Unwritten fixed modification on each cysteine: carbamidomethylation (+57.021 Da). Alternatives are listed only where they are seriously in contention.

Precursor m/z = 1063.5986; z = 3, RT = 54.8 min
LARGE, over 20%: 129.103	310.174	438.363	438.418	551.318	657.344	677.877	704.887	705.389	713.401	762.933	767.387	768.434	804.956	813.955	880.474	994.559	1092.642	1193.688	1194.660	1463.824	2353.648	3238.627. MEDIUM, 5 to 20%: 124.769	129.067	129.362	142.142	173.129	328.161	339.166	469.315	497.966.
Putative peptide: LKNVDRSTAQQLAVTVGNVTVIITDFKEK selected as M+1 (probable, 90%)
PTMs: none; Formula: C140H239N39O45; From protein: RING1 and YY1-binding protein (RYBP, Q8N488); Residues: 148-176; Protein's organism: Homo sapiens; Residues whose order the peaks leave open: L1-L12, T15-V16, G17-V19, V21-I22, T24-D25, F26-K29
Interpreted peaks: y1-H2O (129.10), internal-AQQ (328.16), y4 (551.32), b12++ (677.88), b13-NH3++ (704.89), b13-NH3++ M+1 (705.39), b13++ (713.40), b14++ (762.93), y6 (767.39), b15-NH3++ (804.96), y7 (880.47), y9 (1092.64), y10 (1193.69), y13 (1463.82)

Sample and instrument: The sample was obtained from Homo sapiens. Digestion enzyme: trypsin. Fragmentation: HCD.